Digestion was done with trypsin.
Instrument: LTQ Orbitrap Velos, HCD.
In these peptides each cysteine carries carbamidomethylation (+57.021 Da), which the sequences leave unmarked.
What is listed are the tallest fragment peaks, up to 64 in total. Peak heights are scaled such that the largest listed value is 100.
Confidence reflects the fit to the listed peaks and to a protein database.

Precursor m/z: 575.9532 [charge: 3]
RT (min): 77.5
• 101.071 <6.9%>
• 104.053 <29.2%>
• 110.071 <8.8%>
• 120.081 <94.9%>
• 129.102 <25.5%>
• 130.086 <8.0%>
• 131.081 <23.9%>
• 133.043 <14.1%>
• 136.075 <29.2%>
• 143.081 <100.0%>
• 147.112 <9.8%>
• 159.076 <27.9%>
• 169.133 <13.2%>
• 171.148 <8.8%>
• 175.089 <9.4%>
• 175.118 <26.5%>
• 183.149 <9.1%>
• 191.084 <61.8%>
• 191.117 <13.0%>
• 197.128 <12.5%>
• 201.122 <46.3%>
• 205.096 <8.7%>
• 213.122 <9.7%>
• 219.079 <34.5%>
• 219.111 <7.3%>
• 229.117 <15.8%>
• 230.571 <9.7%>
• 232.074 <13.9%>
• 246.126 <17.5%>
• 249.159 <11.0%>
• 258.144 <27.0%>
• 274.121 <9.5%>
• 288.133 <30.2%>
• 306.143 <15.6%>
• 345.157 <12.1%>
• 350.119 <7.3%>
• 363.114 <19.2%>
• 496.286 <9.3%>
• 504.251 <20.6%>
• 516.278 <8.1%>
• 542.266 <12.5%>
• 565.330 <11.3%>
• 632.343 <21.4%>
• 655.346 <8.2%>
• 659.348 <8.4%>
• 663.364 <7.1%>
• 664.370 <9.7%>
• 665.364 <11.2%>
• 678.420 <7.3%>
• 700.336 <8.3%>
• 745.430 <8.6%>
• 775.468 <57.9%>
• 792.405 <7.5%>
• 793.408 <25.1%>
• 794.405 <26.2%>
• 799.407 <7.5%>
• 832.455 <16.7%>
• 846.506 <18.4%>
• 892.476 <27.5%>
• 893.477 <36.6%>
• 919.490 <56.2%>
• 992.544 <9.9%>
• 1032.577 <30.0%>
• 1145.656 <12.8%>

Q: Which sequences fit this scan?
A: SMMACLLSSLKANGSR - very high

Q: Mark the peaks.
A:
104.053  imm(M)
133.043  imm(C(cam))
175.118  y_1
191.084  a_2
219.079  b_2
345.157  internal-ACL
350.119  b_3
363.114  internal-MAC
504.251  y_5
632.343  y_6
745.430  y_7
832.455  y_8
919.490  y_9
1032.577  y_10
1145.656  y_11

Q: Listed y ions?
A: y1, y5, y6, y7, y8, y9, y10 and y11.

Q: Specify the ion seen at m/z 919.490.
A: The ion observed at m/z 919.490 is y_9. It represents the last 9 residues (SSLKANGSR), charge 1+.

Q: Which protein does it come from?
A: Protein O-GlcNAcase (OGA, O60502), residues 859 to 874.